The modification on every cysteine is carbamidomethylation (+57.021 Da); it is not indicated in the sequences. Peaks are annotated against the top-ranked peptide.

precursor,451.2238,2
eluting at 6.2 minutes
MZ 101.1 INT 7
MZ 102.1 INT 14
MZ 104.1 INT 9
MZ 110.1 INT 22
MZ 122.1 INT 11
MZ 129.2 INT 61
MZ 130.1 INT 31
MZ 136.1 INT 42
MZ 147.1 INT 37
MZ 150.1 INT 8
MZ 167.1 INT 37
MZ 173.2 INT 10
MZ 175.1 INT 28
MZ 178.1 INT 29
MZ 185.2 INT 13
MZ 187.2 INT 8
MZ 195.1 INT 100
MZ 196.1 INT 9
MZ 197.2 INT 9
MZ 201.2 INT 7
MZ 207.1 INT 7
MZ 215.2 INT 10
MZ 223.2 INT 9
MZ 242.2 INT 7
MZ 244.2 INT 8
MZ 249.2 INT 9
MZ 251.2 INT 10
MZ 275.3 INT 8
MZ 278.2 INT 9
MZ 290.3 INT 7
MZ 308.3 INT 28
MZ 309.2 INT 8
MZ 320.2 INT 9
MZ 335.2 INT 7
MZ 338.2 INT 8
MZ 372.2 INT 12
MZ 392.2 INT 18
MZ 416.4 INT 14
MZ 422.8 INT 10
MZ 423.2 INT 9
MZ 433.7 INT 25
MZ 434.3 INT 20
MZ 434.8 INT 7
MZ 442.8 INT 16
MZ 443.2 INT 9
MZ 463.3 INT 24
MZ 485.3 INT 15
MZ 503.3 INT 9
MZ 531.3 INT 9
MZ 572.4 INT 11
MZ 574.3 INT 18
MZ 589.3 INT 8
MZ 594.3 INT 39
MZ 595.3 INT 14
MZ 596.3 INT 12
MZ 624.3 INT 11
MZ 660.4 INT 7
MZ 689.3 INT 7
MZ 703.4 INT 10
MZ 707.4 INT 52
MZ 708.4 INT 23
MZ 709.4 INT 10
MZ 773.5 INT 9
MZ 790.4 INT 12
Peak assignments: 104.1 is M immonium, 110.1 is H immonium, 129.2 is y1-18, 147.1 is y1, 167.1 is a2, 195.1 is b2, 278.2 is y2, 290.3 is b3-18, 308.3 is b3, 335.2 is y3, 392.2 is y4, 422.8 is y8(2+), 463.3 is y5, 594.3 is y6, 595.3 is y6 iso1, 624.3 is b7, 689.3 is y7-18, 707.4 is y7, 708.4 is y7 iso1
Potential peptides:
* GHLMAGGMK - secure, 99%
Error: +2.3 ppm
Intensity explained: 48%
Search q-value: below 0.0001
Protein's organism: Nitrosopumilus maritimus

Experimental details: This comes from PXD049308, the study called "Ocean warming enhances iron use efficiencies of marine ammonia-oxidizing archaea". Taxon: Nitrosopumilus maritimus SCM1. Conditions of this sample: strain: SCM1; material: whole cells; medium: trace metal clean medium with 1 mM ammonia. The protease here was trypsin. Instrument = Orbitrap Fusion. Fragment masses are of low resolution, good to about 0.5 m/z.